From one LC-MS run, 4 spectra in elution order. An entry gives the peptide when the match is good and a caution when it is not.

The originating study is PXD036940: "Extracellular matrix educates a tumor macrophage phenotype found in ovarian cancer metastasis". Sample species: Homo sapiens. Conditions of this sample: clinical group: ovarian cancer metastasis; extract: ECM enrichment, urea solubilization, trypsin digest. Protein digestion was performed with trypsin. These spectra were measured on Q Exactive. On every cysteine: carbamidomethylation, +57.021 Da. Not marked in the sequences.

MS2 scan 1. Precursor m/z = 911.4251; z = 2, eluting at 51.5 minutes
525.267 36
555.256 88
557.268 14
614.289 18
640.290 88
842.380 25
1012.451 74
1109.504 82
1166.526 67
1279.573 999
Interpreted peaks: {"557.268": "y5", "614.289": "y6 +G", "842.380": "y8 +PM", "1012.451": "y10 +P[+15.9949]G", "1109.504": "y11 +P", "555.256": "y11++", "1166.526": "y12 +G", "1279.573": "y13 +P[+15.9949]", "640.290": "y13++", "525.267": "b6-H2O"}
Possible identities:
#1 TGTP[+15.9949]GLP[+15.9949]GPP[+15.9949]GPMGPP[+15.9949]GDR, long shot, 35%
#2 something else, likely, 65%

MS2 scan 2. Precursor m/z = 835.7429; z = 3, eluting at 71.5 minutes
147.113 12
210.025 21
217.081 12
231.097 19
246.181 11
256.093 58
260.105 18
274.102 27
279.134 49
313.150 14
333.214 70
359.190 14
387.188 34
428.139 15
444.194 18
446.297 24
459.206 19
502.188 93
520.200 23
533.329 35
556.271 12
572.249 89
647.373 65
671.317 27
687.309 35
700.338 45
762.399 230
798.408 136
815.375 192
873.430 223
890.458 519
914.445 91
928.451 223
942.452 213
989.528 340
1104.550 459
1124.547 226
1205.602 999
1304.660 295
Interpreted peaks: {"147.113": "y1 +K", "246.181": "y2 +V", "333.214": "y3 +S", "446.297": "y4 +I", "533.329": "y5 +S", "647.373": "y6 +N", "762.399": "y7 +D", "890.458": "y8 +Q", "989.528": "y9 +V", "1104.550": "y10 +D", "1205.602": "y11 +T", "1304.660": "y12 +V", "274.102": "b2 +[+43.0058]-TE", "387.188": "b3 +I", "942.452": "b8", "873.430": "y8-NH3", "256.093": "b2-H2O", "359.190": "a3", "217.081": "int. TD", "260.105": "int. QM", "313.150": "int. PSQ", "444.194": "int. PSQM", "572.249": "int. PSQMQ", "671.317": "int. PSQMQV"}
Possible identities:
#1 [+43.0058]-TEIDKPSQMQVTDVQDNSISVK, very likely, 90%
Elemental formula: C103H173N29O41S | Cleavages seen: 15 of 21

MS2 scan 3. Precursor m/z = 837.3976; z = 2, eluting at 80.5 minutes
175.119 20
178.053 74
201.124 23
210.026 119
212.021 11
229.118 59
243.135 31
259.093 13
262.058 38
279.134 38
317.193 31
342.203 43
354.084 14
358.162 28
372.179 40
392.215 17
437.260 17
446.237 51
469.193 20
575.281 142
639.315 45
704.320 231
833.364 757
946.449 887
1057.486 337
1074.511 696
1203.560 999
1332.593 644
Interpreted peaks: {"175.119": "y1 +R", "317.193": "y3 +AA", "446.237": "y4 +E", "575.281": "y5 +E", "704.320": "y6 +E", "833.364": "y7 +E", "946.449": "y8 +L", "1074.511": "y9 +Q", "1203.560": "y10 +E", "1332.593": "y11 +E", "229.118": "b2 +LD", "342.203": "b3 +L", "1057.486": "y9-NH3", "201.124": "a2", "243.135": "int. LE", "259.093": "int. EE", "358.162": "int. DLE", "372.179": "int. LEE"}
Possible identities:
#1 LDLEEQLEEEEAAR, near certain, 99%
Elemental formula: C69H112N18O30 | Cleavages seen: 11 of 13

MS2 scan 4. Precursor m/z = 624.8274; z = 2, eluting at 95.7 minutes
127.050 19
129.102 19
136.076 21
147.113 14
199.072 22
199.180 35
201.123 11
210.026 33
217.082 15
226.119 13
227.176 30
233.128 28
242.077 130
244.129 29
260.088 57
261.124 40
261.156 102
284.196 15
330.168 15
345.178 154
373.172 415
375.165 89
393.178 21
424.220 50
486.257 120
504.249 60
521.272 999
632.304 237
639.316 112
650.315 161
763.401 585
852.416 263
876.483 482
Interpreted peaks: {"147.113": "y1 +K", "261.156": "y2 +N", "424.220": "y3 +Y", "521.272": "y4 +P", "650.315": "y5 +E", "763.401": "y6 +L", "876.483": "y7 +L", "260.088": "b2 +[+43.0058]-TD", "373.172": "b3 +L", "486.257": "b4 +L", "129.102": "y1-H2O", "244.129": "y2-NH3", "504.249": "y4-NH3", "632.304": "y5-H2O", "242.077": "b2-H2O", "345.178": "a3", "199.180": "int. LL-CO", "227.176": "int. LL", "233.128": "int. PY-CO", "261.124": "int. PY", "375.165": "int. PYN", "136.076": "immonium Y"}
Possible identities:
#1 [+43.0058]-TDLLLEPYNK, very likely, 90%
Elemental formula: C56H89N13O19 | Cleavages seen: 8 of 9